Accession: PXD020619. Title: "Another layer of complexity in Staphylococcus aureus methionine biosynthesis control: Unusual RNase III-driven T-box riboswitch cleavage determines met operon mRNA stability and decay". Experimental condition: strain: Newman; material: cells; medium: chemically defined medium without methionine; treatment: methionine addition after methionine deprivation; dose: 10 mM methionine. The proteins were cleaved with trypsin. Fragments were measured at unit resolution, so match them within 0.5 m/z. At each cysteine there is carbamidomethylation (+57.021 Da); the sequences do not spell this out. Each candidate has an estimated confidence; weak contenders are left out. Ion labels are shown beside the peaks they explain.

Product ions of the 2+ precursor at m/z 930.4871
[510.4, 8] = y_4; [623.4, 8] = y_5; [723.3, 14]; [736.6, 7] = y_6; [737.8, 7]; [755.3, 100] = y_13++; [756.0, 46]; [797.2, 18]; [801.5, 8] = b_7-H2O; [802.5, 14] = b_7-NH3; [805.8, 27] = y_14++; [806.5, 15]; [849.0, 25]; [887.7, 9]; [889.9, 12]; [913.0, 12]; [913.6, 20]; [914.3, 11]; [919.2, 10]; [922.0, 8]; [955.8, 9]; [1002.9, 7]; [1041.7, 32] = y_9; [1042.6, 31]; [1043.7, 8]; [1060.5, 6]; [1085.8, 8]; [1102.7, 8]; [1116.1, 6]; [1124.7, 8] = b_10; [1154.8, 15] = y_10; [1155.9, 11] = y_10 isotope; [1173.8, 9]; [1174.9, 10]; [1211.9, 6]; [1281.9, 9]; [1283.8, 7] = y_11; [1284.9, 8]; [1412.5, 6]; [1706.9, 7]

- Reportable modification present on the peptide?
  Yes, the following: oxidation on M10 and a heavy SILAC label on K16.

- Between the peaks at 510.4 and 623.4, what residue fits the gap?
  The step is 113.0; leucine or isoleucine (L/I) has residue mass 113.1 and matches it.

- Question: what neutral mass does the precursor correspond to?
  In daltons, 1858.960, from (m/z − 1.00728) × 2.

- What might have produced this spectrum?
  SYTPQEISAM(+15.99)ILQNLK(+8.01)
Chance of being right: 0.99

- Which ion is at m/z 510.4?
  The identity of the m/z 510.4 peak is y_4: the last 4 residues (QNLK), charge 1+.

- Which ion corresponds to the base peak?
  At m/z 755.3: y_13++, corresponding to the last 13 residues (PQEISAMILQNLK), charge 2+.

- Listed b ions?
  b10.